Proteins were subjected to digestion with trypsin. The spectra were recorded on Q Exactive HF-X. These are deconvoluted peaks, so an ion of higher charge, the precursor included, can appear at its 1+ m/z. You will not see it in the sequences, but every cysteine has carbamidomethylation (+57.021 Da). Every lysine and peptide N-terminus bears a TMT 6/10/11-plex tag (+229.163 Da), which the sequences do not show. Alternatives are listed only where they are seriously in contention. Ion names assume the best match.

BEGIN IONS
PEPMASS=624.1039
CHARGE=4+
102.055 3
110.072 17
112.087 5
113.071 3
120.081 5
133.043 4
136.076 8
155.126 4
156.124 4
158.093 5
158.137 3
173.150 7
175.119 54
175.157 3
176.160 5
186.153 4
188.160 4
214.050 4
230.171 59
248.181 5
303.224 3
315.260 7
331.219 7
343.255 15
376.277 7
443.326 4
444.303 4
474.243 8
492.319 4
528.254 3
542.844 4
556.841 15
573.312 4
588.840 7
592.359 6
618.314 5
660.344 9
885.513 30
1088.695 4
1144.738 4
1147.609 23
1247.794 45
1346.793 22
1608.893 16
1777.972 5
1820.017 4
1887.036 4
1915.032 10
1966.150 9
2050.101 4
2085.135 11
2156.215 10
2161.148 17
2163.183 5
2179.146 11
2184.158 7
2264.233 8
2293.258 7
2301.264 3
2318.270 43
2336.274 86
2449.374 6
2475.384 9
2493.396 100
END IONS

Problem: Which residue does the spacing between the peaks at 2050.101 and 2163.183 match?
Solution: The step is 113.082; leucine or isoleucine (L/I) has residue mass 113.084 and matches it.

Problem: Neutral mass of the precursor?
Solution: (m/z − 1.00728) × 4 = 2492.386 Da.

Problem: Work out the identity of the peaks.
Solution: 175.12 [y1], 528.25 [y4], 885.51 [y5], 1147.61 [y7], 1820.02 [y11], 2050.10 [y13], 2163.18 [y14], 331.22 [b1], 444.30 [b2], 1144.74 [b6], 1346.79 [b8], 1608.89 [b10], 1966.15 [b11], 158.09 [y1-NH3], 2301.26 [b14-H2O], 303.22 [a1], 2493.40 [parent], 102.06 [immonium E], 110.07 [immonium H], 112.09 [immonium R-NH3], 120.08 [immonium F], 230.17 [cleaved tag]

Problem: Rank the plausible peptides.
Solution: TLTELKSDFDKHTDR
Posterior probability: 0.99
Could also be: none